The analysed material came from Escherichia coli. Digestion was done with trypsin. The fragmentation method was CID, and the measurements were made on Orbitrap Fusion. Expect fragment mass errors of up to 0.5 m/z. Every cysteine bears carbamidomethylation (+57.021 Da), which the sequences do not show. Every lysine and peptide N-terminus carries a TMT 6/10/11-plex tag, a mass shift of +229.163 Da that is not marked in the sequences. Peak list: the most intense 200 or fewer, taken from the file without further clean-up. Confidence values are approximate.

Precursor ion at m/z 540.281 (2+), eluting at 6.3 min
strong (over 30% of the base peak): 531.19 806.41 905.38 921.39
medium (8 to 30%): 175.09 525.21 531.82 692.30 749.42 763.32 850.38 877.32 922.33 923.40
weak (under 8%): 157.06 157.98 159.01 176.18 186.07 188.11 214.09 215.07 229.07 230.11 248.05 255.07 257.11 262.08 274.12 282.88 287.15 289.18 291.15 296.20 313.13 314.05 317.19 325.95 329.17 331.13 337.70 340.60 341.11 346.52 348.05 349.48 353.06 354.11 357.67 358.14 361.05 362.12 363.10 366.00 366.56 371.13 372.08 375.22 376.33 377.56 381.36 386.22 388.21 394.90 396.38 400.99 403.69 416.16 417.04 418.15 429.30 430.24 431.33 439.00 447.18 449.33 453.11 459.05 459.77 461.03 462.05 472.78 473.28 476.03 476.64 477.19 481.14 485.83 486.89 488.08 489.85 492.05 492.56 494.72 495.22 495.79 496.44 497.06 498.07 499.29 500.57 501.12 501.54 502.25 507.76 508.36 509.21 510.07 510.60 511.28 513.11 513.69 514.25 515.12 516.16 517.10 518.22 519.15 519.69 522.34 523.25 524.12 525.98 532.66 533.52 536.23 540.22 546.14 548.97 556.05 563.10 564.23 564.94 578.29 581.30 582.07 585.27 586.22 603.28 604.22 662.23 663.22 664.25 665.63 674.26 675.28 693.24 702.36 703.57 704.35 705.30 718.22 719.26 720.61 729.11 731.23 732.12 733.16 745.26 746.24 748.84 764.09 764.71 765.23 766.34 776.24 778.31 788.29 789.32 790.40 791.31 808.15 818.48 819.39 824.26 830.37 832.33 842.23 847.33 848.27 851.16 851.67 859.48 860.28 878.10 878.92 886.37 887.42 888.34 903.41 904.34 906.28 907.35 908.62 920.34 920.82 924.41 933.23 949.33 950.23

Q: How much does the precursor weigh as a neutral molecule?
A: 1078.547 Da, which is the difference m/z − 1.00728 multiplied by 2.

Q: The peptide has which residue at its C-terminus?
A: R, that is, arginine.

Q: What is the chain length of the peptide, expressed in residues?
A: Number of residues: 8.

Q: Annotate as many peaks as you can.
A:
b6 806.41
prec-H2O++ 531.19
b7 905.38
b4 692.30
y7 763.32
a7 877.32
b5 749.42
y1 175.09
y6 603.28
b3 564.23
y4-NH3 371.13
b1 317.19
b2 477.19
b6-NH3 789.32
y4 388.21
b7 iso1 906.28
b6-H2O 788.29
a1 289.18
b7-NH3 888.34
y1-NH3 157.98
y2-NH3 257.11
b4 iso1 693.24
b6-NH3 iso1 790.40
y4-NH3 iso1 372.08
y6 iso1 604.22

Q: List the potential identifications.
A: SCSQGGVR [near certain, 99%]

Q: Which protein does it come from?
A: Ribonucleoside-diphosphate reductase 1 subunit alpha (nrdA, P00452), residues 291 to 298.

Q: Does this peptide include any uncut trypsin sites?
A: Missed sites: 0.

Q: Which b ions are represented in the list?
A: b1, b2, b3, b4, b5, b6 and b7.

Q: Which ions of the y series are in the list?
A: y1, y4, y6 and y7.